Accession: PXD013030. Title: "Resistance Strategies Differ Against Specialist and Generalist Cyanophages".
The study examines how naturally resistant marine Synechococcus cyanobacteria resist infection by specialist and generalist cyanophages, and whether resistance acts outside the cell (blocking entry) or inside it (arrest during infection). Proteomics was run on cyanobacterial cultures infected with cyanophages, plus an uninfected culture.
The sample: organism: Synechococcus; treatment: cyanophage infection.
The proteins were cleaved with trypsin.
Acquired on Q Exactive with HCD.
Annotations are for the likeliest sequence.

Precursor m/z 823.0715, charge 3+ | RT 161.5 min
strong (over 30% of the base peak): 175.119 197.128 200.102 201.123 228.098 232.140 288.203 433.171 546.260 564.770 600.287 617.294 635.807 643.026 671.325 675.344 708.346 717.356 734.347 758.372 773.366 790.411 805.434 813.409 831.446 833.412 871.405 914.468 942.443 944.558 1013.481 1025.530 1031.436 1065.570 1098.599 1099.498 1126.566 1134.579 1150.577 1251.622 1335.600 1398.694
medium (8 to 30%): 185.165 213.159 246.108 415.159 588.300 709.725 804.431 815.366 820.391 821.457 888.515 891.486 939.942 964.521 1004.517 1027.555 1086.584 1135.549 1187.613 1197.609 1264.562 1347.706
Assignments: 175.119 y1 +R, 232.140 y2 +G, 708.346 y6, 871.405 y7 +Y, 942.443 y8 +A, 1013.481 y9 +A, 1126.566 y10 +L, 1197.609 y11 +A, 717.356 b6, 564.770 b11++, 600.287 b12++ +A, 635.807 b13++ +A, 671.325 b14++ +A, 1251.622 y12-NH3, 200.102 internal AAG
Assignment: (cam)-LKAM(ox)EAPAAGDAAALAAYNNTFGR
Conf.: 0.30
Neutral mass: 2466.193 Da